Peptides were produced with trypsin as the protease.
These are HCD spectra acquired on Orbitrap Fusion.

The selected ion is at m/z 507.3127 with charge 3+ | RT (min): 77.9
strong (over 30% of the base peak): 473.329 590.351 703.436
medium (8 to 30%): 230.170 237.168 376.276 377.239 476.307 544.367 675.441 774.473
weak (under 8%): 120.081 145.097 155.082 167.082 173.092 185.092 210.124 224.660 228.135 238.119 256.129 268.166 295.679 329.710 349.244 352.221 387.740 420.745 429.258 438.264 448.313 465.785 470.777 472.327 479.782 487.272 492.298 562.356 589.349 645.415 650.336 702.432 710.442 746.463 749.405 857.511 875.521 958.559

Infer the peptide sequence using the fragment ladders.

For precursor m/z 507.3127 and charge 3+: neutral mass 1518.916 Da.

y-ion ladder, read starting at the C-terminus, from H2O plus a proton (19.018):
y1 376.276: +357.258 = K(+229.16)
y2 473.329: +97.053 = P
y3 544.367: +71.038 = A
y4 645.415: +101.048 = T
y5 746.463: +101.048 = T
From: last y ion; to: whole peptide (MH+); difference: 773.46 = a gap of unknown composition

b series, reading in from the N-terminus, initial value a proton (1.007):
b1 377.239: +376.232 = F with the terminal +229.16
b2 476.307: +99.068 = V
b3 590.351: +114.044 = N
b4 703.436: +113.085 = L/I
b5 774.473: +71.037 = A
b6 875.521: +101.048 = T

The assignment is (+229.16)-FVNLATTAPK(+229.16), and calculation gives its mass as 1518.918 Da. Note that the steps do not separate L from I.

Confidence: firm
Assigned peaks: y2 at 473.33; b3 at 590.35; b4 at 703.44; y1 at 376.28; y2 2+ at 237.17; b5 at 774.47; cleaved tag at 230.17; b2 at 476.31; y3 at 544.37; b1 at 377.24; a4 at 675.44; b6-H2O at 857.51; y5 at 746.46; y4 at 645.42; a3 at 562.36; b7-H2O at 958.56; b6 at 875.52; a1 at 349.24; imm F at 120.08; internal AT-CO at 145.10; a2 at 448.31; internal AT at 173.09; internal NL at 228.14; internal AT-H2O at 155.08